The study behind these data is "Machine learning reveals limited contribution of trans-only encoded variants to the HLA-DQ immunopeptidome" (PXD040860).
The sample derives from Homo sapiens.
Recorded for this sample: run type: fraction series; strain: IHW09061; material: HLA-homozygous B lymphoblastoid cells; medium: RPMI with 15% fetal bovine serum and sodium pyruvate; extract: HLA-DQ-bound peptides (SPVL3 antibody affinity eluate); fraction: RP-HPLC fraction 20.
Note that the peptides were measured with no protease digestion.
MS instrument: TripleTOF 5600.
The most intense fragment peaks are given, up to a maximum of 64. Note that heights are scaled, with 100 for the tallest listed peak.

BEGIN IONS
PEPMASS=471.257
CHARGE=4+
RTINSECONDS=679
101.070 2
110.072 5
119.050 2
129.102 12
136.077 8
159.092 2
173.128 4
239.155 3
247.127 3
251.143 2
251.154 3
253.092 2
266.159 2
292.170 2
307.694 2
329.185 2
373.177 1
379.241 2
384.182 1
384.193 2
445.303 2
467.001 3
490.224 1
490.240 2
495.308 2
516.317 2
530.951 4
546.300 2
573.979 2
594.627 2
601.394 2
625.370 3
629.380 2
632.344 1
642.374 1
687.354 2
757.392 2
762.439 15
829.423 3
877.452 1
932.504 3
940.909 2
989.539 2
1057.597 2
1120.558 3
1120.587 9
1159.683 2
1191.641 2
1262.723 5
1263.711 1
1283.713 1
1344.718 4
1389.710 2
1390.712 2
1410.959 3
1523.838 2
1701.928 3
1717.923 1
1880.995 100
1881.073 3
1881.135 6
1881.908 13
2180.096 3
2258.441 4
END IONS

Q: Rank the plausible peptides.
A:
  YKSLQAWKDHKLHID (98%)

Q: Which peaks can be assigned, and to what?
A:
y2	247.127
y3	384.193
y5	625.370
y6	762.439
y9	1191.641
y11	1390.712
y13(3+)	530.951
b2	292.170
b7	877.452
b9	1120.587
y11-17(2+)	687.354
y14-17	1701.928
prec-17(4+)	467.001
int(SLQ)	329.185
immonium Q	101.070
immonium H	110.072
immonium Y	136.077
immonium W	159.092